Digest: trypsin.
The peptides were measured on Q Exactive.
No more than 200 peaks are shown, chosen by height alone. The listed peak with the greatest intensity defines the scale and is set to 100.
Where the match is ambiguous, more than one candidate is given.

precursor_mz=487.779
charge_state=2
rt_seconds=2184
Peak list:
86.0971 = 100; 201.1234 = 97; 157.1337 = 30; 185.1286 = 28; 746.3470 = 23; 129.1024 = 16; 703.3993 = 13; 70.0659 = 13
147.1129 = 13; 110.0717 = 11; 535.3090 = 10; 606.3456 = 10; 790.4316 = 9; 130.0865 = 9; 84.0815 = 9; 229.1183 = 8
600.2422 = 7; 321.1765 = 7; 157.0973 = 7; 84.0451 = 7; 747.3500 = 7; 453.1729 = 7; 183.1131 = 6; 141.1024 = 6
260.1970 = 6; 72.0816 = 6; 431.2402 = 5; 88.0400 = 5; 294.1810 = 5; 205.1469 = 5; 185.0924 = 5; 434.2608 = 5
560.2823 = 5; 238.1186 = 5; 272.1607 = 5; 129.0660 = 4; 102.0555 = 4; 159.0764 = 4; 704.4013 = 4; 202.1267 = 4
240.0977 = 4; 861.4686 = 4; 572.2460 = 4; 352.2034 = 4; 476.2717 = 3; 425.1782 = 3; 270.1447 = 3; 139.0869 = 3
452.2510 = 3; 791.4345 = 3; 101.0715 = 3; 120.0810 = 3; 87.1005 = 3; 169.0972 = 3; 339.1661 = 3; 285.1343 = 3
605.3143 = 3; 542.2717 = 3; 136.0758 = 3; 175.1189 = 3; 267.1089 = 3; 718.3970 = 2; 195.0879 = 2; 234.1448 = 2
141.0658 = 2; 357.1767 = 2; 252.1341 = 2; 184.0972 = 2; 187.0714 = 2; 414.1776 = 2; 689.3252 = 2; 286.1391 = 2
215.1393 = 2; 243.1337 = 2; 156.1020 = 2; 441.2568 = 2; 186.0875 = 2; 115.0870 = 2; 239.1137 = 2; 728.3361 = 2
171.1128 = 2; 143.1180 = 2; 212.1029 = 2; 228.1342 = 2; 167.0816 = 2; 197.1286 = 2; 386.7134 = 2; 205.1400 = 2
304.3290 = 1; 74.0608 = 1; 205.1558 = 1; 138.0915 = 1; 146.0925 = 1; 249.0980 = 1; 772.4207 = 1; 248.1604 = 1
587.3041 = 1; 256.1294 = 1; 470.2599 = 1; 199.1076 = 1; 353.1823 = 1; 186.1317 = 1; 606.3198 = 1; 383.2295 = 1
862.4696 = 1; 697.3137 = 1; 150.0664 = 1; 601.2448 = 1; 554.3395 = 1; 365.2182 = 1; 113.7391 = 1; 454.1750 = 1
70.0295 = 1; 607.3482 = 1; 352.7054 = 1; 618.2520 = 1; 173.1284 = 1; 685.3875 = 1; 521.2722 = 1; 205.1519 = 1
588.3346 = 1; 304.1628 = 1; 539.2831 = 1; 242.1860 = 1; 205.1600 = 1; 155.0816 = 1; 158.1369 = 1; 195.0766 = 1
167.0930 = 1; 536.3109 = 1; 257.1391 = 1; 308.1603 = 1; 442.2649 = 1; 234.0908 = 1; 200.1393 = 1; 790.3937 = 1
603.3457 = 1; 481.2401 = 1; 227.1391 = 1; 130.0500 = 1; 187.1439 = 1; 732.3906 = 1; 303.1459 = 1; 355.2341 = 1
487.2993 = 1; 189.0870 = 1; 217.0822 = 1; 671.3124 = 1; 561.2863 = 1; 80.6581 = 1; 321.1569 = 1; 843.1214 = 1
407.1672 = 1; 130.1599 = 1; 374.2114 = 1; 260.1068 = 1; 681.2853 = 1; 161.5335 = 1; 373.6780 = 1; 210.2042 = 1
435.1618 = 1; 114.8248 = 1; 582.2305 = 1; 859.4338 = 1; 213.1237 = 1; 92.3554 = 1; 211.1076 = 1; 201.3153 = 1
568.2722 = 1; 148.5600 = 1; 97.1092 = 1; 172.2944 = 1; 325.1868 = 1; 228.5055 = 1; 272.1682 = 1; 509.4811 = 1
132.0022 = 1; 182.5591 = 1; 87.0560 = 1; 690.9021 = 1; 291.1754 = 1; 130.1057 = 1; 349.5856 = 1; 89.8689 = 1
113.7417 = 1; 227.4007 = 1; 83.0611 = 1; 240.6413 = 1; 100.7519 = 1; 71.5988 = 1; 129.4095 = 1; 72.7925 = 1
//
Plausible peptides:
1. LASPATISSK: 99%
Chemical formula: C42H75N11O15 | Theoretical neutral mass: 973.5444 Da | Intensity explained: 65% | Bonds covered: 9 of 9 | Measured neutral mass: 973.543 Da
Interpreted peaks:
| m/z | ion |
|---|---|
| 70.07 | P immonium |
| 74.06 | T immonium |
| 84.08 | K-NH3 immonium |
| 86.10 | L/I immonium |
| 87.10 | L/I immonium iso1 |
| 129.10 | y(1)-H2O |
| 130.09 | y(1)-NH3 |
| 141.07 | internal AS-H2O |
| 141.10 | internal PA-CO |
| 147.11 | y(1) |
| 157.10 | internal SP-CO |
| 157.13 | a(2) |
| 158.14 | a(2) iso1 |
| 159.08 | internal AS |
| 167.08 | internal SP-H2O |
| 169.10 | internal PA |
| 173.13 | internal IS-CO |
| 183.11 | internal IS-H2O |
| 185.09 | internal SP |
| 185.13 | b(2) |
| 186.13 | b(2) iso1 |
| 187.14 | internal TI-CO |
| 197.13 | internal TI-H2O |
| 201.12 | internal IS |
| 202.13 | internal IS iso1 |
| 215.14 | internal TI |
| 234.14 | y(2) |
| 238.12 | internal ASP-H2O |
| 252.13 | internal PAT-H2O |
| 256.13 | internal ASP |
| 270.14 | internal PAT |
| 272.16 | b(3) |
| 321.18 | y(3) |
| 352.20 | y(7) 2+ |
| 352.71 | y(7) 2+ iso1 |
| 357.18 | internal SPAT |
| 383.23 | internal PATI |
| 386.71 | y(8)-H2O 2+ |
| 431.24 | y(9) 2+ |
| 434.26 | y(4) |
| 470.26 | internal PATIS |
| 535.31 | y(5) |
| 536.31 | y(5) iso1 |
| 588.33 | y(6)-H2O |
| 606.35 | y(6) |
| 607.35 | y(6) iso1 |
| 685.39 | y(7)-H2O |
| 703.40 | y(7) |
| 704.40 | y(7) iso1 |
| 772.42 | y(8)-H2O |
| 790.43 | y(8) |
| 791.43 | y(8) iso1 |
| 861.47 | y(9) |
| 862.47 | y(9) iso1 |